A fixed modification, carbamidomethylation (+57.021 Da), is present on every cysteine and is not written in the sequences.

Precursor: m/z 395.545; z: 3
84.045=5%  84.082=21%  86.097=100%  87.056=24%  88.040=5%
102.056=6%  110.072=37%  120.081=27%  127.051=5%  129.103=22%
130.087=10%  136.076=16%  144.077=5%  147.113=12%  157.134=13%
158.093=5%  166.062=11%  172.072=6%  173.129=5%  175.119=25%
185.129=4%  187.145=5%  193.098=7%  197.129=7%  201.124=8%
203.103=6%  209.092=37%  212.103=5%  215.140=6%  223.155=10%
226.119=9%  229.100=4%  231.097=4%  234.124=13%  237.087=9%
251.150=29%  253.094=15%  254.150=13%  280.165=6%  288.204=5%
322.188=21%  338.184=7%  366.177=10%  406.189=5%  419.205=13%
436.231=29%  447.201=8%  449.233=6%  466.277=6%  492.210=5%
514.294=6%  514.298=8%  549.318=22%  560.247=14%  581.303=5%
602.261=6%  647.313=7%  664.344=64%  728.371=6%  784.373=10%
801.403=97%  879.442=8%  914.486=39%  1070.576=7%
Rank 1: NGVLHDLNFR, probability 0.99
PTMs: none
Chemical formula: C52H81N17O15
Protein's organism: Sordaria macrospora
Measured neutral mass: 1183.613 Da
Cleavage: one end was not made by the enzyme
Residues whose order the peaks leave open: none
Assignments: 175.119: y1; 322.188: y2; 436.231: y3; 549.318: y4; 664.344: y5; 801.403: y6; 914.486: y7; 1070.576: y9; 172.072: b2; 158.093: y1-NH3; 419.205: y3-NH3; 647.313: y5-NH3; 784.373: y6-NH3; 449.233: y7-NH3++; 87.056: a1; 144.077: a2; 223.155: internal LH-CO; 251.150: internal LH; 253.094: internal HD; 366.177: internal LHD; 86.097: immonium L/I; 88.040: immonium D; 110.072: immonium H; 120.081: immonium F

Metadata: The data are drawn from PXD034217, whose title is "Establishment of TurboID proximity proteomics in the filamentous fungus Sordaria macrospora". The sample is from Sordaria macrospora. The study establishes TurboID-based proximity labeling (BioID) in the filamentous fungus Sordaria macrospora, using the STRIPAK complex interactor SCI1 as bait. Four biological replicates of a deletion strain complemented with SCI1-TurboID and four of a control strain expressing free TurboID were biotin-boosted, and biotinylated proteins were affinity-enriched and quantified label-free. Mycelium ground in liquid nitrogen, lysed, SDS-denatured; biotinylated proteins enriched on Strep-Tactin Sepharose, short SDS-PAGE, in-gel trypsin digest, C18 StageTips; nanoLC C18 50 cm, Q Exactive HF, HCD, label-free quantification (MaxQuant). The sample: material: mycelium; medium: Sordaria Westergaard's medium with 50 nM biotin and 40 mg/L arginine; time: 4 days growth; treatment: biotin boost 10 µM, 30 min; extract: biotin affinity purification (Strep-Tactin). Protein cleavage by trypsin. Measured on Q Exactive HF. Fragments with a clear isotope pattern were recalculated as singly charged ions.